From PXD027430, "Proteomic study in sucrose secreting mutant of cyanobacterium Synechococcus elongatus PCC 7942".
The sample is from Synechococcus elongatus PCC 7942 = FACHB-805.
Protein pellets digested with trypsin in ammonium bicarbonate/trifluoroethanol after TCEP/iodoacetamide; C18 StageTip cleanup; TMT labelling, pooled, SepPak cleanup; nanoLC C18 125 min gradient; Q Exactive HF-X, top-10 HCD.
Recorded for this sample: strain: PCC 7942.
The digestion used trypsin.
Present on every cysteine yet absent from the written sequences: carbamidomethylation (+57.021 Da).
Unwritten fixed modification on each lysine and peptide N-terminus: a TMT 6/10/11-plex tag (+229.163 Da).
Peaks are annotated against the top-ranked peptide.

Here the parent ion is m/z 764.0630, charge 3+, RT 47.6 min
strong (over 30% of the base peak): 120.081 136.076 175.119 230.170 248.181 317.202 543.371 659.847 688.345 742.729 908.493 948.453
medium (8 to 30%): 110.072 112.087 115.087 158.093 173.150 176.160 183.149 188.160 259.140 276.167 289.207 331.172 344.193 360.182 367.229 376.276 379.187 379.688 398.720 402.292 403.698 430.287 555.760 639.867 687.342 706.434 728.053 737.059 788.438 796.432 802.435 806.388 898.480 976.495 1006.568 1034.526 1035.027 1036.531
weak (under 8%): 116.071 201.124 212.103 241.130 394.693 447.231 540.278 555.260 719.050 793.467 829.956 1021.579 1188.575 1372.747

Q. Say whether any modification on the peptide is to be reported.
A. Yes. What should be reported: oxidation on M14.

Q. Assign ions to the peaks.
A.
m/z 742.729: precursor-64^3
m/z 175.119: y1
m/z 230.170: whole tag
m/z 136.076: imm Y
m/z 908.493: b6
m/z 948.453: y9-64
m/z 543.371: b3
m/z 317.202: b1
m/z 430.287: b2
m/z 158.093: y1-17
m/z 706.434: b4
m/z 112.087: imm R-17
m/z 276.167: y2
m/z 802.435: b13^2
m/z 259.140: y2-17
m/z 289.207: a1
m/z 639.867: b9^2
m/z 402.292: a2
m/z 540.278: y4
m/z 212.103: internal PGG
m/z 1021.579: b7
m/z 793.467: b5

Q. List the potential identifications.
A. SLLYSDITRPGGNM(+15.99)YTTR
Confidence: high, 99%

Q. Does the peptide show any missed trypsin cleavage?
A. None.